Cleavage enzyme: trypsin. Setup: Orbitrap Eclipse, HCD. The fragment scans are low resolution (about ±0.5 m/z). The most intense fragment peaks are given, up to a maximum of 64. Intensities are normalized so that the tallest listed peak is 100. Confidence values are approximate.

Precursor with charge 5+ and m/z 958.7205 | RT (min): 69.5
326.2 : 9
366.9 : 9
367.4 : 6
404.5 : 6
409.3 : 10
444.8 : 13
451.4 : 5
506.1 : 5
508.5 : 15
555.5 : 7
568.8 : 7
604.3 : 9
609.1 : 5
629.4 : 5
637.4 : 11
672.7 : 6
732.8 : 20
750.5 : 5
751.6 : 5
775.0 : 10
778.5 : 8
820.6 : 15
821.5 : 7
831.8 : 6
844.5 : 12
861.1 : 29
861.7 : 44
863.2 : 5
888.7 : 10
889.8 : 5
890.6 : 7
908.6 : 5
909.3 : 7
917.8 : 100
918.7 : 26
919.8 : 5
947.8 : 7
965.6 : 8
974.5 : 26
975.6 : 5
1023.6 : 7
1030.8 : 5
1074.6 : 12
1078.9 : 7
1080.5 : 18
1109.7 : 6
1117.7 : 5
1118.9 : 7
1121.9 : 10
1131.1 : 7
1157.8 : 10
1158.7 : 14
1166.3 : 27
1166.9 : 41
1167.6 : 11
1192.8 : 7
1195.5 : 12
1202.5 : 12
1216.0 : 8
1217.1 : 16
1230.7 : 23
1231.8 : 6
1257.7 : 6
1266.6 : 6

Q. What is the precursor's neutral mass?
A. 4788.566 Da = 5 × (m/z − 1.00728).

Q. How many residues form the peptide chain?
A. It has 36 residues.

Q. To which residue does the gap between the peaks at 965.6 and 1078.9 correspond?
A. For a gap of 113.3, the match is leucine or isoleucine (L/I), with residue mass 113.1.

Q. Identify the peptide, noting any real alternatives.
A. [+304.2071]-VAEQVGIDK[+304.2071]GDIPDLTQAPSSLMETLEQHLNTLEGK[+304.2071]
Match probability: 99%

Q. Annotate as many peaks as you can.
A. [(404.5, "b1"), (451.4, "y1"), (508.5, "y2"), (604.3, "b3"), (637.4, "y3"), (672.7, "y9++"), (750.5, "y4"), (775.0, "b9++"), (861.1, "b11++"), (888.7, "b6"), (889.8, "b6 M+1"), (917.8, "b12++"), (965.6, "y6"), (1030.8, "y15++"), (1078.9, "y7"), (1080.5, "b15++"), (1117.7, "y17++"), (1166.3, "y18++"), (1230.7, "b18++")]

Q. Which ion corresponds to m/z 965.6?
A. What appears at m/z 965.6 is y6, namely the last 6 residues (NTLEGK), charge 1+.

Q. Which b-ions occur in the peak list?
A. b1, b3, b6, b9, b11, b12, b15 and b18.

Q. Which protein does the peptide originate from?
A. Clathrin coat assembly protein AP180 (Snap91, Q61548), residues 253 to 288.